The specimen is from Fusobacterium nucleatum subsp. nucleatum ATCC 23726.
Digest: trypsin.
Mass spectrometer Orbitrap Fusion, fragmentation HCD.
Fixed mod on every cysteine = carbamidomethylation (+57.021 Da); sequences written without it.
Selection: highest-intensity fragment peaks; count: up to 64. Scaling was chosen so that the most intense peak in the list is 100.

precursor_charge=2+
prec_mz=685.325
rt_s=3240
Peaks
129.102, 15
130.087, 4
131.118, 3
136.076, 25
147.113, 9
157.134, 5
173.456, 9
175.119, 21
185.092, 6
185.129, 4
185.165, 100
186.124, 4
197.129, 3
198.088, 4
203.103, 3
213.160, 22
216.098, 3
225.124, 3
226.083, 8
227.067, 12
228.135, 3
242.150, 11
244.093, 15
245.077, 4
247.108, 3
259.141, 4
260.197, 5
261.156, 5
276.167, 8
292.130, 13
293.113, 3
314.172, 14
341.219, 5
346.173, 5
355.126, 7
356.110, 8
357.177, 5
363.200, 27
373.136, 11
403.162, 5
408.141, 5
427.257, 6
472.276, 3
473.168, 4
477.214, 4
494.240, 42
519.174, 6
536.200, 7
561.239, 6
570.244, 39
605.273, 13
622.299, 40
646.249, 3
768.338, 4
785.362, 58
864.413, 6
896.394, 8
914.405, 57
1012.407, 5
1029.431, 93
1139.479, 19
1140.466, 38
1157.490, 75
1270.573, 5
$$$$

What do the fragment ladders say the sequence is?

Converting the precursor at m/z 685.325 (2+) to neutral mass gives 1368.635 Da.

In the y series, reading runs from the C-terminus and begins at water plus a proton (19.018):
y1 175.119: +156.101 = R
y2 276.167: +101.048 = T
y3 363.200: +87.033 = S
y4 494.240: +131.040 = M
y5 622.299: +128.059 = Q
y6 785.362: +163.063 = Y
y7 914.405: +129.043 = E
y8 1029.431: +115.026 = D
y9 1157.490: +128.059 = Q
y10 1270.573: +113.083 = L/I
Going from the last y ion to the whole peptide (MH+): 99.07 = V

b ladder from the N-terminus, baseline proton = 1.007:
b2 213.160: +212.153 = tentatively L/I + V, order unknown
b3 341.219: +128.059 = Q

For the matched peptide, VIQDEYQMSTR, the calculated mass is 1368.634 Da. The mass differences alone cannot distinguish L from I.

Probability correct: 0.99
Ion assignments: 136.076 -> immonium Y, 175.119 -> y1+, 185.165 -> a2+, 213.160 -> b2+, 216.098 -> int QD-CO, 227.067 -> int DE-H2O, 242.150 -> int IQ, 244.093 -> int QD, 245.077 -> int DE, 259.141 -> y2-NH3+, 276.167 -> y2+, 292.130 -> int YQ, 293.113 -> int EY, 341.219 -> b3+, 346.173 -> y3-NH3+, 355.126 -> int QDE-H2O, 357.177 -> int IQD, 363.200 -> y3+, 373.136 -> int QDE, 408.141 -> int DEY, 477.214 -> y4-NH3+, 494.240 -> y4+, 536.200 -> int QDEY, 570.244 -> y9-H2O++, 605.273 -> y5-NH3+, 622.299 -> y5+, 768.338 -> y6-NH3+, 785.362 -> y6+, 896.394 -> y7-H2O+, 914.405 -> y7+, 1012.407 -> y8-NH3+, 1029.431 -> y8+, 1139.479 -> y9-H2O+, 1140.466 -> y9-NH3+, 1157.490 -> y9+, 1270.573 -> y10+